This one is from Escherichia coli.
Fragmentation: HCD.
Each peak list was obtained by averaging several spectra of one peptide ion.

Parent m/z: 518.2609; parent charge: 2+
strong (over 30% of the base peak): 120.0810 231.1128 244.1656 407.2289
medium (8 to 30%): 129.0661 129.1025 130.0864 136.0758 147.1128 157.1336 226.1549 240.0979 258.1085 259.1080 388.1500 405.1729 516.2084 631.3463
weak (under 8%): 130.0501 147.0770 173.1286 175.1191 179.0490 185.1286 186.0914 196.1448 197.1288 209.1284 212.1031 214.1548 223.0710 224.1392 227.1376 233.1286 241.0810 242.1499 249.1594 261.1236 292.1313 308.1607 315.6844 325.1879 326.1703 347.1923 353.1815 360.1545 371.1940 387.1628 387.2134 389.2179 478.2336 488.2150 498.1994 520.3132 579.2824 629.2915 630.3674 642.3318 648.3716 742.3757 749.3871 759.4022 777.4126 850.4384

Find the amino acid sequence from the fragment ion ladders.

Converting the precursor at m/z 518.2609 (2+) to neutral mass gives 1034.507 Da.

The y series is read from the C-terminus and starts from water plus a proton (19.018):
y1 147.1128: +128.0950 = K
y2 244.1656: +97.0528 = P
y3 407.2289: +163.0633 = Y
y4 520.3132: +113.0843 = L/I
y5 648.3716: +128.0584 = Q
y6 777.4126: +129.0410 = E
What is left from the last y ion to MH+: 258.10 = possibly E + E

b series, N-terminal end first, starting from the mass of a proton (1.007):
b2 259.1080: +258.1007 = possibly E + E
b3 388.1500: +129.0420 = E
b4 516.2084: +128.0584 = Q
b5 629.2915: +113.0831 = L/I
Difference between MH+ less water and the last b ion: 388.21 = a gap that this step does not resolve

Partial sequence: <258.1007>EQLYPK. Leu and Ile weigh the same, so both are written L.

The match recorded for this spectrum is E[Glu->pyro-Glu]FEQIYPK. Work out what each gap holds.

The gap of 258.1007 is E[Glu->pyro-Glu]F, calculated 258.100.
The whole peptide comes to 1034.507 Da, against 1034.507 measured.

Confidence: confident, 99%
Ion assignments:
mz,ion
147.1128,y1
244.1656,y2
407.2289,y3
520.3132,y4
648.3716,y5
777.4126,y6
259.1080,b2
388.1500,b3
516.2084,b4
629.2915,b5
129.1025,y1-H2O
130.0864,y1-NH3
226.1549,y2-H2O
227.1376,y2-NH3
389.2179,y3-H2O
631.3463,y5-NH3
759.4022,y6-H2O
498.1994,b4-H2O
231.1128,a2
360.1545,a3
488.2150,a4
214.1548,QI-CO internal
233.1286,YP-CO internal
240.0979,EQ-H2O internal
242.1499,QI internal
258.1085,EQ internal
261.1236,YP internal
353.1815,EQI-H2O internal
371.1940,EQI internal
387.1628,FEQ-H2O internal
405.1729,FEQ internal
120.0810,immonium F
136.0758,immonium Y